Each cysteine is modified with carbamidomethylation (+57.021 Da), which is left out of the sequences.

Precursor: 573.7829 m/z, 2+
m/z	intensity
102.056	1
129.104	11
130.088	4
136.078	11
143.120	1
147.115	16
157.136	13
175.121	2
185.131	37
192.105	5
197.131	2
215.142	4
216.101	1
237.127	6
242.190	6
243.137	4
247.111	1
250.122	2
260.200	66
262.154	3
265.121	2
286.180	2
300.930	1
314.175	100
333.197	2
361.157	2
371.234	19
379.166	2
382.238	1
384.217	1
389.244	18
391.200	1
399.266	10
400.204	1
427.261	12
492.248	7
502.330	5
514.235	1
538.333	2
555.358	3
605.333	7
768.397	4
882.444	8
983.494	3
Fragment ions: 175.121 y1; 262.154 y2; 391.200 y3; 492.248 y4; 605.333 y5; 768.397 y6; 882.444 y7; 983.494 y8; 265.121 b2; 379.166 b3; 247.111 b2-18; 361.157 b3-18; 237.127 a2; 102.056 E immonium; 136.078 Y immonium
Peptide call: YTNYITESR (0.90)
Molecular formula: C50H75N13O18
Calculated monoisotopic mass: 1145.5353 Da
Matched intensity: 15%
Bond coverage: 8 of 8

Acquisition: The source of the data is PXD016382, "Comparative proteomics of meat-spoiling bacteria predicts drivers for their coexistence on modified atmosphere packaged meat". Experimental condition: material: bacterial cells; medium: meat simulation medium; time: exponential growth phase. Peptides were produced with trypsin as the protease. Setup: Q Exactive HF-X, HCD.